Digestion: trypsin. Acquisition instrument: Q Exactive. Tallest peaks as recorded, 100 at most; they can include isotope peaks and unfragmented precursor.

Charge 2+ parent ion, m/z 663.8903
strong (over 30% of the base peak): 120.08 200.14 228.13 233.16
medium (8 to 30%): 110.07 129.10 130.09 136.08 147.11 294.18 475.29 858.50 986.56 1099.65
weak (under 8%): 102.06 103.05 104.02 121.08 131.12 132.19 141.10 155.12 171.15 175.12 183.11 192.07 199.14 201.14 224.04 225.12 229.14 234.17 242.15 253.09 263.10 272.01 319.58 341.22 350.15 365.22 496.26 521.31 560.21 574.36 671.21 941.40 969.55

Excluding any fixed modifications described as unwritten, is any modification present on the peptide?
No, none to report.

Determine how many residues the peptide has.
Its length is 13 residues.

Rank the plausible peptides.
1. NIIQGNLVGTGLK | firm

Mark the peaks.
147.11: y1
475.29: y5
574.36: y6
858.50: y9
986.56: y10
1099.65: y11
228.13: b2
341.22: b3
129.10: y1-H2O
130.09: y1-NH3
200.14: a2
242.15: IQ internal
201.14: a2 iso1
229.14: b2 iso1

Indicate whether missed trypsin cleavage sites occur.
There are none.

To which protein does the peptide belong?
6,7-dimethyl-8-ribityllumazine synthase (ribH, P11998), residues 2 to 14.